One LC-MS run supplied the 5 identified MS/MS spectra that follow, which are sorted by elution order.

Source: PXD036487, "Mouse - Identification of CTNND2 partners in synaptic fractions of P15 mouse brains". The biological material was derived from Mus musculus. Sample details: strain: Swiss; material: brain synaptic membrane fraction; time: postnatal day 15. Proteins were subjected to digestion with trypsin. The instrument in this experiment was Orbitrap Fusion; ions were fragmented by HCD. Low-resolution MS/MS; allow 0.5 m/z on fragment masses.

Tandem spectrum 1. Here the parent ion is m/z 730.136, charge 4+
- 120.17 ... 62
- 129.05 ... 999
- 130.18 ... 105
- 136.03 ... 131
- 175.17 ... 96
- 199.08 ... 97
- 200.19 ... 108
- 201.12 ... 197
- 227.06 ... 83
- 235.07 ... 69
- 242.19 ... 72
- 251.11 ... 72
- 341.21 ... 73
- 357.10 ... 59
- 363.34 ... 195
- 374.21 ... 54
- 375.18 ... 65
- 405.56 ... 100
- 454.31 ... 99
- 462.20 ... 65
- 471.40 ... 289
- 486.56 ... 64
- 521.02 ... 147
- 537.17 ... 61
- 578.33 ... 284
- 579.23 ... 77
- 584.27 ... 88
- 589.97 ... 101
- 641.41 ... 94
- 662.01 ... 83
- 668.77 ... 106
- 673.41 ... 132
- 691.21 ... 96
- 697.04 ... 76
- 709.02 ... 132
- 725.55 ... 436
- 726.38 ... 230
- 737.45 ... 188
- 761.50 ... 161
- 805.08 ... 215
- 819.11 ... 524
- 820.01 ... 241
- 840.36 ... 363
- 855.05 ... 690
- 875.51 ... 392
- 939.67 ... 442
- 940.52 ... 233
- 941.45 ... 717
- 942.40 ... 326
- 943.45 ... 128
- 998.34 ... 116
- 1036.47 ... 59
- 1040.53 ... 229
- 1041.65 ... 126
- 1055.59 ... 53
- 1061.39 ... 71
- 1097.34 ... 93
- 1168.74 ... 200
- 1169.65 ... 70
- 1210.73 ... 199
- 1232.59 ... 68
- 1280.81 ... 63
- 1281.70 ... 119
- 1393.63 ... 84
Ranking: {"DLKPENLLIDHQGYIQVTDFGFAKR": "99%"}
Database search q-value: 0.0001
Peak assignments:
- 120.17 ... 62 <immonium F>
- 129.05 ... 999 <?>
- 130.18 ... 105 <?>
- 136.03 ... 131 <immonium Y>
- 175.17 ... 96 <y1+>
- 199.08 ... 97 <?>
- 200.19 ... 108 <?>
- 201.12 ... 197 <a2+>
- 227.06 ... 83 <?>
- 235.07 ... 69 <?>
- 242.19 ... 72 <?>
- 251.11 ... 72 <?>
- 341.21 ... 73 <?>
- 357.10 ... 59 <b3+>
- 363.34 ... 195 <y6++>
- 374.21 ... 54 <y3+>
- 375.18 ... 65 <?>
- 405.56 ... 100 <b7++>
- 454.31 ... 99 <b4+>
- 462.20 ... 65 <?>
- 471.40 ... 289 <y8++>
- 486.56 ... 64 <?>
- 521.02 ... 147 <y9++ or y4+>
- 537.17 ... 61 <?>
- 578.33 ... 284 <y5+>
- 579.23 ... 77 <y5+ 13C>
- 584.27 ... 88 <?>
- 589.97 ... 101 <y15+++>
- 641.41 ... 94 <y11++>
- 662.01 ... 83 <?>
- 668.77 ... 106 <?>
- 673.41 ... 132 <?>
- 691.21 ... 96 <?>
- 697.04 ... 76 <?>
- 709.02 ... 132 <b12++>
- 725.55 ... 436 <y6+>
- 726.38 ... 230 <y6+ 13C>
- 737.45 ... 188 <b13++>
- 761.50 ... 161 <?>
- 805.08 ... 215 <?>
- 819.11 ... 524 <b14++>
- 820.01 ... 241 <?>
- 840.36 ... 363 <y7+>
- 855.05 ... 690 <?>
- 875.51 ... 392 <b15++>
- 939.67 ... 442 <b16++>
- 940.52 ... 233 <?>
- 941.45 ... 717 <y8+>
- 942.40 ... 326 <y8+ 13C>
- 943.45 ... 128 <?>
- 998.34 ... 116 <y17++>
- 1036.47 ... 59 <b9+>
- 1040.53 ... 229 <y9+>
- 1041.65 ... 126 <y9+ 13C>
- 1055.59 ... 53 <?>
- 1061.39 ... 71 <?>
- 1097.34 ... 93 <b19++>
- 1168.74 ... 200 <y10+>
- 1169.65 ... 70 <y10+ 13C>
- 1210.73 ... 199 <?>
- 1232.59 ... 68 <y21++>
- 1280.81 ... 63 <?>
- 1281.70 ... 119 <y11+>
- 1393.63 ... 84 <?>

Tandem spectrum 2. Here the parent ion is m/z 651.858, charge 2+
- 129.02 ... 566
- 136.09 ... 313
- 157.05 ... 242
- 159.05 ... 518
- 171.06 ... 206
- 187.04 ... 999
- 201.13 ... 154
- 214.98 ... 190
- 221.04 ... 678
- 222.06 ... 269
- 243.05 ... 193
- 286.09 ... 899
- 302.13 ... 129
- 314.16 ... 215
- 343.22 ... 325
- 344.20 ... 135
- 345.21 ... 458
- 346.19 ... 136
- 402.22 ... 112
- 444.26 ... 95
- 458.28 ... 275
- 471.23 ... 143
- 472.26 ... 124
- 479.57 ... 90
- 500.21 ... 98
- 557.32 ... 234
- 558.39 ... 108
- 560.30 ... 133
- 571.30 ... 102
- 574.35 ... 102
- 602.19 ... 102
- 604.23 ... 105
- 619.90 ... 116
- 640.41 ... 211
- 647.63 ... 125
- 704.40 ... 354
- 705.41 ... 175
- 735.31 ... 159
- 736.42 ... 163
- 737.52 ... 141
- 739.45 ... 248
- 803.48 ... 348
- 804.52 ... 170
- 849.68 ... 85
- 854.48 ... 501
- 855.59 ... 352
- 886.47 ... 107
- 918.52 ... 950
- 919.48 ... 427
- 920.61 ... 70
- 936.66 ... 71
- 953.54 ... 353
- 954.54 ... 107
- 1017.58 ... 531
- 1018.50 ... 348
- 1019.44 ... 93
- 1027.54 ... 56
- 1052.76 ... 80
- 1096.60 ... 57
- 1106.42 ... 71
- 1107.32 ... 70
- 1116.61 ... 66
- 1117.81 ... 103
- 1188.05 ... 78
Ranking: {"GEVVDVM[+15.9949]VIGRL": "99%"}
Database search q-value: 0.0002
Peak assignments:
- 129.02 ... 566 <?>
- 136.09 ... 313 <?>
- 157.05 ... 242 <?>
- 159.05 ... 518 <a2+>
- 171.06 ... 206 <?>
- 187.04 ... 999 <b2+>
- 201.13 ... 154 <?>
- 214.98 ... 190 <?>
- 221.04 ... 678 <?>
- 222.06 ... 269 <?>
- 243.05 ... 193 <?>
- 286.09 ... 899 <b3+>
- 302.13 ... 129 <?>
- 314.16 ... 215 <?>
- 343.22 ... 325 <?>
- 344.20 ... 135 <?>
- 345.21 ... 458 <y3+>
- 346.19 ... 136 <?>
- 402.22 ... 112 <y7++>
- 444.26 ... 95 <?>
- 458.28 ... 275 <y4+>
- 471.23 ... 143 <?>
- 472.26 ... 124 <?>
- 479.57 ... 90 <?>
- 500.21 ... 98 <b5+>
- 557.32 ... 234 <y5+>
- 558.39 ... 108 <y5+ 13C>
- 560.30 ... 133 <?>
- 571.30 ... 102 <a6+>
- 574.35 ... 102 <?>
- 602.19 ... 102 <?>
- 604.23 ... 105 <?>
- 619.90 ... 116 <?>
- 640.41 ... 211 <?>
- 647.63 ... 125 <?>
- 704.40 ... 354 <y6+>
- 705.41 ... 175 <y6+ 13C>
- 735.31 ... 159 <?>
- 736.42 ... 163 <?>
- 737.52 ... 141 <?>
- 739.45 ... 248 <?>
- 803.48 ... 348 <y7+>
- 804.52 ... 170 <y7+ 13C>
- 849.68 ... 85 <?>
- 854.48 ... 501 <?>
- 855.59 ... 352 <?>
- 886.47 ... 107 <?>
- 918.52 ... 950 <y8+>
- 919.48 ... 427 <y8+ 13C>
- 920.61 ... 70 <?>
- 936.66 ... 71 <?>
- 953.54 ... 353 <?>
- 954.54 ... 107 <?>
- 1017.58 ... 531 <y9+>
- 1018.50 ... 348 <y9+ 13C>
- 1019.44 ... 93 <?>
- 1027.54 ... 56 <?>
- 1052.76 ... 80 <?>
- 1096.60 ... 57 <?>
- 1106.42 ... 71 <?>
- 1107.32 ... 70 <?>
- 1116.61 ... 66 <y10+>
- 1117.81 ... 103 <?>
- 1188.05 ... 78 <?>

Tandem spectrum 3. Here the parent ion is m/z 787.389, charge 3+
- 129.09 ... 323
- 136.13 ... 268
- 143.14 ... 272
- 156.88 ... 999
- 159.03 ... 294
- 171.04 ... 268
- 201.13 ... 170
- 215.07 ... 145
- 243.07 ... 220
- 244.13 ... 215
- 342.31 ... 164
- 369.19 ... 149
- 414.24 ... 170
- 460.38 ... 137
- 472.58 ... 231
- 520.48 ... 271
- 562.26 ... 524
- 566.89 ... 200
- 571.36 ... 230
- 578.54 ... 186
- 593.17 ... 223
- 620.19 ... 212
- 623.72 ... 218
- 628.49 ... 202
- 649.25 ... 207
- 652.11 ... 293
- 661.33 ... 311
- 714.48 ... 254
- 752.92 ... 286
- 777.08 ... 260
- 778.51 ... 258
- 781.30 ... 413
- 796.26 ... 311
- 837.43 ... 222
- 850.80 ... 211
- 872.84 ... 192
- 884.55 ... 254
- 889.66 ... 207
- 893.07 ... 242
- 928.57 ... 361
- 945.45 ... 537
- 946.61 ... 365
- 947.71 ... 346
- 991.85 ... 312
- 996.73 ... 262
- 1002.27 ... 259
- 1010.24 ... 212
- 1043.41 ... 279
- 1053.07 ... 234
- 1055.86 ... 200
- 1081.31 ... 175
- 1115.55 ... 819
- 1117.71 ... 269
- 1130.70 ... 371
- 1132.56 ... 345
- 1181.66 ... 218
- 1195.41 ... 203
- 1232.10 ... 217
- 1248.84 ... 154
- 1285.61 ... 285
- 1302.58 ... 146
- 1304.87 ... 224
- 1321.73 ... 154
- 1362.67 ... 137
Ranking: {"GHSLAGEEFM[+15.9949]GLGLGNLVSGGVDK": "90%"}
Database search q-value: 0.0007
Peak assignments:
- 129.09 ... 323 <y1-H2O+>
- 136.13 ... 268 <?>
- 143.14 ... 272 <?>
- 156.88 ... 999 <?>
- 159.03 ... 294 <?>
- 171.04 ... 268 <?>
- 201.13 ... 170 <?>
- 215.07 ... 145 <?>
- 243.07 ... 220 <?>
- 244.13 ... 215 <?>
- 342.31 ... 164 <?>
- 369.19 ... 149 <?>
- 414.24 ... 170 <?>
- 460.38 ... 137 <?>
- 472.58 ... 231 <?>
- 520.48 ... 271 <?>
- 562.26 ... 524 <y6+>
- 566.89 ... 200 <b11++>
- 571.36 ... 230 <?>
- 578.54 ... 186 <?>
- 593.17 ... 223 <?>
- 620.19 ... 212 <?>
- 623.72 ... 218 <b12++>
- 628.49 ... 202 <?>
- 649.25 ... 207 <?>
- 652.11 ... 293 <?>
- 661.33 ... 311 <y7+>
- 714.48 ... 254 <?>
- 752.92 ... 286 <?>
- 777.08 ... 260 <?>
- 778.51 ... 258 <?>
- 781.30 ... 413 <b8+>
- 796.26 ... 311 <?>
- 837.43 ... 222 <?>
- 850.80 ... 211 <b17++>
- 872.84 ... 192 <?>
- 884.55 ... 254 <?>
- 889.66 ... 207 <?>
- 893.07 ... 242 <?>
- 928.57 ... 361 <?>
- 945.45 ... 537 <y10+>
- 946.61 ... 365 <y10+ 13C>
- 947.71 ... 346 <?>
- 991.85 ... 312 <?>
- 996.73 ... 262 <?>
- 1002.27 ... 259 <?>
- 1010.24 ... 212 <?>
- 1043.41 ... 279 <?>
- 1053.07 ... 234 <?>
- 1055.86 ... 200 <?>
- 1081.31 ... 175 <?>
- 1115.55 ... 819 <y12+>
- 1117.71 ... 269 <?>
- 1130.70 ... 371 <?>
- 1132.56 ... 345 <b11+>
- 1181.66 ... 218 <?>
- 1195.41 ... 203 <?>
- 1232.10 ... 217 <?>
- 1248.84 ... 154 <?>
- 1285.61 ... 285 <y14+>
- 1302.58 ... 146 <b13+>
- 1304.87 ... 224 <?>
- 1321.73 ... 154 <?>
- 1362.67 ... 137 <?>

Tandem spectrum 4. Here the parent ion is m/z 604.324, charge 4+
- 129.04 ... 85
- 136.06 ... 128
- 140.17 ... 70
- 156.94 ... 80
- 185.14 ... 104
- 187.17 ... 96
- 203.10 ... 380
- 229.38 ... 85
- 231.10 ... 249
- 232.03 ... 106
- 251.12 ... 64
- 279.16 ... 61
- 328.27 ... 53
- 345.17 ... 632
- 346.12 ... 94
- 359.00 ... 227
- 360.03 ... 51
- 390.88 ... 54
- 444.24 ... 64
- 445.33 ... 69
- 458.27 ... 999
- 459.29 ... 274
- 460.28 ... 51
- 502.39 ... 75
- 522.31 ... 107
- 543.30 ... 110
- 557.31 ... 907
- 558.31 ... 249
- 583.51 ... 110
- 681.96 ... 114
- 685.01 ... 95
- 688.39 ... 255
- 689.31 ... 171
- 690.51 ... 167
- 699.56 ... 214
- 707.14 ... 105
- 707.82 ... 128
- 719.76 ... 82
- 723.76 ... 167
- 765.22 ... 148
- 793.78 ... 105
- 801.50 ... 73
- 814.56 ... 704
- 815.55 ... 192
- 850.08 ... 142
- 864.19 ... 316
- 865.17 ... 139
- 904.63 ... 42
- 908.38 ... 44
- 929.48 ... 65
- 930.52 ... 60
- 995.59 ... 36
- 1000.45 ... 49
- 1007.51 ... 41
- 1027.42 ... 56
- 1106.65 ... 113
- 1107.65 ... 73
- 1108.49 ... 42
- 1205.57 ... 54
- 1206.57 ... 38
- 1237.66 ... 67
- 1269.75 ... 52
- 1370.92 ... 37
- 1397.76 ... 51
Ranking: {"TEQYVELHKGEVVDVMVIGRL": "99%"}
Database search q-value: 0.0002
Peak assignments:
- 129.04 ... 85 <?>
- 136.06 ... 128 <immonium Y>
- 140.17 ... 70 <?>
- 156.94 ... 80 <?>
- 185.14 ... 104 <?>
- 187.17 ... 96 <?>
- 203.10 ... 380 <a2+>
- 229.38 ... 85 <?>
- 231.10 ... 249 <b2+>
- 232.03 ... 106 <?>
- 251.12 ... 64 <?>
- 279.16 ... 61 <y5++>
- 328.27 ... 53 <?>
- 345.17 ... 632 <y3+>
- 346.12 ... 94 <?>
- 359.00 ... 227 <b3+>
- 360.03 ... 51 <b3+ 13C>
- 390.88 ... 54 <?>
- 444.24 ... 64 <?>
- 445.33 ... 69 <?>
- 458.27 ... 999 <y4+>
- 459.29 ... 274 <y4+ 13C>
- 460.28 ... 51 <?>
- 502.39 ... 75 <?>
- 522.31 ... 107 <b4+>
- 543.30 ... 110 <b14+++>
- 557.31 ... 907 <y5+>
- 558.31 ... 249 <y5+ 13C>
- 583.51 ... 110 <?>
- 681.96 ... 114 <?>
- 685.01 ... 95 <?>
- 688.39 ... 255 <y6+>
- 689.31 ... 171 <?>
- 690.51 ... 167 <?>
- 699.56 ... 214 <?>
- 707.14 ... 105 <?>
- 707.82 ... 128 <y13++ or b12++>
- 719.76 ... 82 <?>
- 723.76 ... 167 <?>
- 765.22 ... 148 <?>
- 793.78 ... 105 <?>
- 801.50 ... 73 <?>
- 814.56 ... 704 <b14++>
- 815.55 ... 192 <?>
- 850.08 ... 142 <?>
- 864.19 ... 316 <b15++>
- 865.17 ... 139 <?>
- 904.63 ... 42 <?>
- 908.38 ... 44 <?>
- 929.48 ... 65 <b16++>
- 930.52 ... 60 <?>
- 995.59 ... 36 <?>
- 1000.45 ... 49 <b8+>
- 1007.51 ... 41 <?>
- 1027.42 ... 56 <?>
- 1106.65 ... 113 <?>
- 1107.65 ... 73 <?>
- 1108.49 ... 42 <?>
- 1205.57 ... 54 <?>
- 1206.57 ... 38 <?>
- 1237.66 ... 67 <?>
- 1269.75 ... 52 <?>
- 1370.92 ... 37 <?>
- 1397.76 ... 51 <y13-NH3+>

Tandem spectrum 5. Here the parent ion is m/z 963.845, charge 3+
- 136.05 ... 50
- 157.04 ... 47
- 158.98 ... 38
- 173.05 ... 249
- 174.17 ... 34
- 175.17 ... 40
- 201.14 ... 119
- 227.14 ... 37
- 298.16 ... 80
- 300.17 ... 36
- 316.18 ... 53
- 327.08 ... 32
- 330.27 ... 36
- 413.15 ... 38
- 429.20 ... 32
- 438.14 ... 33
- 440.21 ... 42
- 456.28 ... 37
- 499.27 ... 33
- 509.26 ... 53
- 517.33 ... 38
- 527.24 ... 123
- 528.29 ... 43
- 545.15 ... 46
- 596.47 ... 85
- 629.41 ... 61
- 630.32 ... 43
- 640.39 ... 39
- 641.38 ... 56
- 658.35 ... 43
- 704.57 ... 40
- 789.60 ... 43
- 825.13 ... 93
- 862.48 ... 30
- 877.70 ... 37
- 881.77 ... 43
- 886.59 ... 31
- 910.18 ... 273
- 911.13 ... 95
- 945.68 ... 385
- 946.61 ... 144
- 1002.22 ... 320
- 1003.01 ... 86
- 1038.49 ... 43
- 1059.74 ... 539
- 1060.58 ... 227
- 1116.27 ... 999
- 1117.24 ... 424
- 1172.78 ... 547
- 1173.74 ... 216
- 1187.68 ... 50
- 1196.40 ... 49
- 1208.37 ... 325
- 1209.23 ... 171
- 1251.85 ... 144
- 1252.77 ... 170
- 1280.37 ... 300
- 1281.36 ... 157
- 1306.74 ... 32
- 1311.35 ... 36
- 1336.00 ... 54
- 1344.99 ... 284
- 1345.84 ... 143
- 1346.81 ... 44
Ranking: {"SIEGSAILDIAGLAAVTDNRYEPLMLR isolated at M+1": "90%"}
Peak assignments:
- 136.05 ... 50 <immonium Y>
- 157.04 ... 47 <y1-H2O+>
- 158.98 ... 38 <?>
- 173.05 ... 249 <a2+>
- 174.17 ... 34 <?>
- 175.17 ... 40 <y1+>
- 201.14 ... 119 <b2+>
- 227.14 ... 37 <?>
- 298.16 ... 80 <?>
- 300.17 ... 36 <?>
- 316.18 ... 53 <?>
- 327.08 ... 32 <?>
- 330.27 ... 36 <b3+>
- 413.15 ... 38 <?>
- 429.20 ... 32 <?>
- 438.14 ... 33 <?>
- 440.21 ... 42 <?>
- 456.28 ... 37 <b5-H2O+>
- 499.27 ... 33 <?>
- 509.26 ... 53 <?>
- 517.33 ... 38 <?>
- 527.24 ... 123 <b6-H2O+>
- 528.29 ... 43 <b6-H2O+ 13C>
- 545.15 ... 46 <b6+>
- 596.47 ... 85 <y9++>
- 629.41 ... 61 <y5+>
- 630.32 ... 43 <?>
- 640.39 ... 39 <b7-H2O+>
- 641.38 ... 56 <?>
- 658.35 ... 43 <b7+>
- 704.57 ... 40 <y11++>
- 789.60 ... 43 <y13++>
- 825.13 ... 93 <y14++>
- 862.48 ... 30 <?>
- 877.70 ... 37 <?>
- 881.77 ... 43 <y15++>
- 886.59 ... 31 <b9+>
- 910.18 ... 273 <y16++>
- 911.13 ... 95 <?>
- 945.68 ... 385 <y17++>
- 946.61 ... 144 <?>
- 1002.22 ... 320 <y18++>
- 1003.01 ... 86 <?>
- 1038.49 ... 43 <?>
- 1059.74 ... 539 <y19++>
- 1060.58 ... 227 <?>
- 1116.27 ... 999 <y20++>
- 1117.24 ... 424 <?>
- 1172.78 ... 547 <y21++>
- 1173.74 ... 216 <?>
- 1187.68 ... 50 <?>
- 1196.40 ... 49 <?>
- 1208.37 ... 325 <y22++>
- 1209.23 ... 171 <?>
- 1251.85 ... 144 <y23++>
- 1252.77 ... 170 <?>
- 1280.37 ... 300 <y24++>
- 1281.36 ... 157 <?>
- 1306.74 ... 32 <y10+>
- 1311.35 ... 36 <?>
- 1336.00 ... 54 <?>
- 1344.99 ... 284 <y25++>
- 1345.84 ... 143 <?>
- 1346.81 ... 44 <?>